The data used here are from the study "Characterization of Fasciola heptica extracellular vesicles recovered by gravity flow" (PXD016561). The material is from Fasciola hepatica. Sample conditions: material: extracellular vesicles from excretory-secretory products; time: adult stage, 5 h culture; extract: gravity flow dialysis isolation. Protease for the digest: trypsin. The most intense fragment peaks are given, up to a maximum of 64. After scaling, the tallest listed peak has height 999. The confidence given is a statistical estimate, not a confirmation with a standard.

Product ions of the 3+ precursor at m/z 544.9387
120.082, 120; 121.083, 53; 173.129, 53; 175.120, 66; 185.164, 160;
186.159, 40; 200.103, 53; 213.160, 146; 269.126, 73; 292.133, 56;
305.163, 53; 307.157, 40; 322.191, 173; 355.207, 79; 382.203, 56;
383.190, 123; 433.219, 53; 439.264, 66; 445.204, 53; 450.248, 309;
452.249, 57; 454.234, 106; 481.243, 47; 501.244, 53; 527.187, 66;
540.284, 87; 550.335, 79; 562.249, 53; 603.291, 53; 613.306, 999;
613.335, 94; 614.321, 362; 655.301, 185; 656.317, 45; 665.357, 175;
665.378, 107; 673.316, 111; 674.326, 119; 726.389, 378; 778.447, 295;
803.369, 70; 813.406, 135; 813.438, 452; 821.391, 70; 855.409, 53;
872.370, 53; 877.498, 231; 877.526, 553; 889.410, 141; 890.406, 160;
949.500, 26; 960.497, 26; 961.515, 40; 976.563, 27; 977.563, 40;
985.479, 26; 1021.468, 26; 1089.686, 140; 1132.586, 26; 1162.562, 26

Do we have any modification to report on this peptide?
No.

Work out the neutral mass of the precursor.
It is 1631.794 Da, since (m/z − 1.00728) × 3 gives that value.

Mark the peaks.
175.120 [y1], 322.191 [y2], 450.248 [y3], 613.306 [y4], 307.157 [y4++], 726.389 [y5], 813.438 [y6], 960.497 [y7], 1162.562 [y9], 200.103 [b2], 673.316 [b7], 305.163 [y2-NH3], 433.219 [y3-NH3], 269.126 [b3-H2O], 382.203 [b4-H2O], 383.190 [b4-NH3], 454.234 [b5-NH3], 540.284 [b6-H2O], 655.301 [b7-H2O], 803.369 [b8-NH3], 889.410 [b9-H2O], 890.406 [b9-NH3], 292.133 [int. YQ], 120.082 [Imm-F]

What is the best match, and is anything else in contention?
QASLASDFSLYQFR
Match probability: 99%